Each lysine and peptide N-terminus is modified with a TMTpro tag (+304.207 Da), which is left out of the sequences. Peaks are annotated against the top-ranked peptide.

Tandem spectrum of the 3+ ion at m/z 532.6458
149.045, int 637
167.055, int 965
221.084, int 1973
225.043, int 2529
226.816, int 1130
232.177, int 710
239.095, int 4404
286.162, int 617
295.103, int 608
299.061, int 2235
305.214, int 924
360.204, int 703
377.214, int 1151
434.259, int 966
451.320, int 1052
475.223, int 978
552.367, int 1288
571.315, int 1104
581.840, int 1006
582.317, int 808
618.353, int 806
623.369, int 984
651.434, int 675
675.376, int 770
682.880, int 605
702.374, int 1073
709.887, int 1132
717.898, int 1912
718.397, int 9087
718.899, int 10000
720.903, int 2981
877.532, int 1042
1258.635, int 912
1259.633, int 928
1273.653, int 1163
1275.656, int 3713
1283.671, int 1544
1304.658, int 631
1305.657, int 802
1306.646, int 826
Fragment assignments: 451.32 (y1 +K), 552.37 (y2 +T), 651.43 (y3 +V), 877.53 (y5 +PE), 581.84 (y7++ +ER), 434.26 (b1 +E), 360.20 (b3++ +ER), 702.37 (b3-NH3), 305.21 (tag ion)
Best match: EERPEVTK (good)
PTMs: only the fixed ones | Theoretical neutral mass: 1594.9176 Da | Error: -1.2 ppm | Explained intensity: 13% | Backbone bonds with an ion: 5 of 7 | Measured neutral mass: 1594.916 Da

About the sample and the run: The digest was prepared with trypsin. Note that the instrument was Orbitrap Fusion Lumos.